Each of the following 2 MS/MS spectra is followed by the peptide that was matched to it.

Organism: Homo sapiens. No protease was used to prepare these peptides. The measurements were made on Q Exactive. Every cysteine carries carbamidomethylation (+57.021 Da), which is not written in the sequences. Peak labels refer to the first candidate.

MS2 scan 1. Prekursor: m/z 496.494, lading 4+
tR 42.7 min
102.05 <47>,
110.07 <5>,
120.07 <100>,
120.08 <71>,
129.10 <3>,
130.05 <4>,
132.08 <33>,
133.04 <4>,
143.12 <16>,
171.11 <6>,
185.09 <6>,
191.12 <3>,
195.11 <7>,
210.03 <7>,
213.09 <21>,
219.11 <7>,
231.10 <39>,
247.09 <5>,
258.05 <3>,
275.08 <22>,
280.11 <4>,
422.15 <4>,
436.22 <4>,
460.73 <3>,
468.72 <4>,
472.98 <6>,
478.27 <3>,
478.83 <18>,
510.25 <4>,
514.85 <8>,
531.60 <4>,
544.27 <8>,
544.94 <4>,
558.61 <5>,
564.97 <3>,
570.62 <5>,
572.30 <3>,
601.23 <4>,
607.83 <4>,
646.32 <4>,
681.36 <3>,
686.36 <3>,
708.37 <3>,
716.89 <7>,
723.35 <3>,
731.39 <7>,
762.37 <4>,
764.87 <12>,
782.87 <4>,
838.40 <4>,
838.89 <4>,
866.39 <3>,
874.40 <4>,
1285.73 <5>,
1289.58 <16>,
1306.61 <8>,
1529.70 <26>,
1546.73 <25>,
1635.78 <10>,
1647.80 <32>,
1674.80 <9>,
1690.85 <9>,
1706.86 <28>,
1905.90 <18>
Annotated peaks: 102.05 -> y(1)-18, 110.07 -> immonium H, 120.07 -> y(1), 120.08 -> immonium F, 133.04 -> immonium C(cam), 143.12 -> int AV-28, 171.11 -> int AV, 191.12 -> int FA-28, 219.11 -> int FA, 231.10 -> y(2)-18, 247.09 -> a(2), 258.05 -> b(2)-17, 275.08 -> b(2), 422.15 -> b(3), 762.37 -> b(6), 782.87 -> b(12)^2, 1289.58 -> b(10), 1546.73 -> b(12)-18, 1635.78 -> b(13)
Possible peptides: {"NCFAIRHFENKFAVET": "90%"}
Calculated mass: 1981.9469 Da

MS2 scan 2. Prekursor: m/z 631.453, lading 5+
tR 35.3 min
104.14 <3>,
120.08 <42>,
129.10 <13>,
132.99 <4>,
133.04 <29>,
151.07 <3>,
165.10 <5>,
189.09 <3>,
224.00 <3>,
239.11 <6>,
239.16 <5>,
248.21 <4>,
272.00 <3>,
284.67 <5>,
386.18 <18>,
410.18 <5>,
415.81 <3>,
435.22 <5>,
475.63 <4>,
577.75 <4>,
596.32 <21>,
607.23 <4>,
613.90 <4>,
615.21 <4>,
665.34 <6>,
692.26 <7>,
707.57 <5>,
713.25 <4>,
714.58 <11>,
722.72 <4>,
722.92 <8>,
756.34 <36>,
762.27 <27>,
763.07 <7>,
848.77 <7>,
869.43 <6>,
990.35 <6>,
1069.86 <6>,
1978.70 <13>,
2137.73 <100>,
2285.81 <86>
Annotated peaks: 120.08 -> immonium F, 133.04 -> immonium C(cam), 239.11 -> b(2), 386.18 -> b(3), 435.22 -> b(7)^2, 596.32 -> b(5), 713.25 -> y(16)^3, 756.34 -> b(6), 762.27 -> y(17)^3, 869.43 -> b(7), 2137.73 -> y(16)
Possible peptides: {"THFPICIFCCGCCHRSKCGM(ox)CCKT": "85%"}
Calculated mass: 3152.2280 Da